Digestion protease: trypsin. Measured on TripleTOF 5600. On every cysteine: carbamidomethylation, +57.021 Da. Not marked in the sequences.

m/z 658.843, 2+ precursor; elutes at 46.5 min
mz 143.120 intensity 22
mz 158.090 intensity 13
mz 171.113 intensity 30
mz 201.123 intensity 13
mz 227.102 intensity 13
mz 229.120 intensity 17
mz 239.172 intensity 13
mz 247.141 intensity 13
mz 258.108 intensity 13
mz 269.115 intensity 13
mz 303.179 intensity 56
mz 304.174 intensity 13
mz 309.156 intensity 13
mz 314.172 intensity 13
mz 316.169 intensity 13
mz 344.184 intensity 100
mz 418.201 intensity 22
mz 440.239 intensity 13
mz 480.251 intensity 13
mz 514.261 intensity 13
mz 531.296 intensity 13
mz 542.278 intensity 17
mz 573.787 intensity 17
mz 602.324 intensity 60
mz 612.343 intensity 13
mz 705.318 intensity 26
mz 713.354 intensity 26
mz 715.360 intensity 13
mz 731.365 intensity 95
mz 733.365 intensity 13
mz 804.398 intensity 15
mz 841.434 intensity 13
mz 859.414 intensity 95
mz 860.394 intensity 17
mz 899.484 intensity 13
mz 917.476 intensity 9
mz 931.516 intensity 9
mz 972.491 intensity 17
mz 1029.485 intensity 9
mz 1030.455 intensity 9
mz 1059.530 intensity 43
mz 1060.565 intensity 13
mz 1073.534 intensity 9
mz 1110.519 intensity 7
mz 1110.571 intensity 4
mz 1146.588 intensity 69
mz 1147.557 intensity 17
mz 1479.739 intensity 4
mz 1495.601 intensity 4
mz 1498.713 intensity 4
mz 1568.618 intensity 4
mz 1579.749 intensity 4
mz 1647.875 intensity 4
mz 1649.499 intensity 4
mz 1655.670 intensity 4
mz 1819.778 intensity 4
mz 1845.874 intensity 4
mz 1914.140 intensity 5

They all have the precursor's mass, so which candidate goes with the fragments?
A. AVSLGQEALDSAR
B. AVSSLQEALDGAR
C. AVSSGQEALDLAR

Answer: B

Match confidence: confident
Fragment annotation:
731.365  y7
859.414  y8
1146.588  y11
602.324  y6
303.179  y3
1059.530  y10
171.113  b2
713.354  y7-H2O
143.120  a2
418.201  y4
573.787  y11^2
158.090  y1-NH3
201.123  internal SL
258.108  internal QE
314.172  internal EAL
514.261  y5-NH3
531.296  y5
715.360  b7
899.484  b9